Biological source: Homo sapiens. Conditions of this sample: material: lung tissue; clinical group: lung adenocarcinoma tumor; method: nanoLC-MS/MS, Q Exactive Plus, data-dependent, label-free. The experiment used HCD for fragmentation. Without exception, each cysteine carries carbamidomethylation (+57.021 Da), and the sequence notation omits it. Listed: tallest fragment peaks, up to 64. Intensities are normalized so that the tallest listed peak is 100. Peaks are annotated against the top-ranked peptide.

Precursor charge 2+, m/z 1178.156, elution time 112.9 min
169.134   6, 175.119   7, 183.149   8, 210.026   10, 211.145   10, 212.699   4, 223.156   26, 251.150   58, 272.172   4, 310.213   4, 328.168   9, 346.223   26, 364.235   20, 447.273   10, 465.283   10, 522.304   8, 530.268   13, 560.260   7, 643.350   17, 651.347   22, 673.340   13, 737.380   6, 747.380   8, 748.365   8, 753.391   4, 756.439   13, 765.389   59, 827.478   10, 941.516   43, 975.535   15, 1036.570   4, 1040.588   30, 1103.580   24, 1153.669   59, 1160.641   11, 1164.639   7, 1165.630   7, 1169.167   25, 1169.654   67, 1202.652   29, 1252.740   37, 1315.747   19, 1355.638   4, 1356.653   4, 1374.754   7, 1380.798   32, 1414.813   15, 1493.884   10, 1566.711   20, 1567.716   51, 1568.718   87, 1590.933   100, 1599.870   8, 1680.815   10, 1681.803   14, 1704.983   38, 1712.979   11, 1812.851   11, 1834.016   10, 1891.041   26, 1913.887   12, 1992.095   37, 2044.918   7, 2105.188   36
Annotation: 175.119 y(1); 272.172 y(2); 530.268 y(5); 643.350 y(6); 756.439 y(7); 827.478 y(8); 941.516 y(9); 1040.588 y(10); 1153.669 y(11); 1252.740 y(12); 1380.798 y(13); 1493.884 y(14); 1590.933 y(15); 1704.983 y(16); 1834.016 y(17); 1891.041 y(18); 1992.095 y(19); 2105.188 y(20); 251.150 b(2); 364.235 b(3); 465.283 b(4); 522.304 b(5); 651.347 b(6); 765.389 b(7); 975.535 b(9); 1103.580 b(10); 1202.652 b(11); 1315.747 b(12); 1414.813 b(13); 1599.870 b(15); 1712.979 b(16); 346.223 b(3)-H2O; 447.273 b(4)-H2O; 747.380 b(7)-H2O; 748.365 b(7)-NH3; 223.156 a(2); 1169.167 precursor-H2O²⁺; 1169.654 precursor-NH3²⁺; 183.149 internal PL-CO; 211.145 internal PL
Match: HLLTGENPLQVLVNAIINSGPR
Probability: 0.99
PTMs: none; Elemental formula: C104H175N31O31; Theoretical neutral mass: 2354.3070 Da; Cleavages seen: 18 of 21; Protein's organism: Homo sapiens; Precursor neutral mass: 2354.297 Da; Order not shown by the fragments: H1-L2, N18-G20